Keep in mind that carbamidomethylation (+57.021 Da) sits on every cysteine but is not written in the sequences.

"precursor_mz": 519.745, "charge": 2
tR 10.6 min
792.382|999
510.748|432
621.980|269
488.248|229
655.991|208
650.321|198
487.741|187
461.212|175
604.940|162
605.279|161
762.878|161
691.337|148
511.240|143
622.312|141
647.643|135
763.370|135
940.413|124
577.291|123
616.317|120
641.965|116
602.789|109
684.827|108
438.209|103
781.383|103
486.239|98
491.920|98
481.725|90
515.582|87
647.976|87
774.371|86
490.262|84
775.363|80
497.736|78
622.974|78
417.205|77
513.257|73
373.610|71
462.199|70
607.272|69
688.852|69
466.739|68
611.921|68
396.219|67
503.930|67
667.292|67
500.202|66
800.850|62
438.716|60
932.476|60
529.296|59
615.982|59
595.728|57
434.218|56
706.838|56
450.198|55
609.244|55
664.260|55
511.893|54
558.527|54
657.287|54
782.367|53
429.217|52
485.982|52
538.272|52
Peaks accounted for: 490.262 -> y4; 577.291 -> y5 +S; 691.337 -> y6 +N; 792.382 -> y7 +T; 462.199 -> b4; 774.371 -> y7-H2O; 775.363 -> y7-NH3; 461.212 -> y8-H2O^2; 510.748 -> prec-H2O^2; 511.240 -> prec-NH3^2
Putative peptide: VM[+15.9949]TNSSVER (99%)
Matched intensity: 31%
Neutral mass: 1037.475 Da
Residues whose order the peaks leave open: V1-M2, S6-R9

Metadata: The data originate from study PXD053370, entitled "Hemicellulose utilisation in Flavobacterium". The sample material stems from Flavobacterium sp. F52. Sample conditions: material: whole cells; medium: minimal A medium with glucose. Cleavage enzyme: trypsin. The instrument used was Orbitrap Fusion.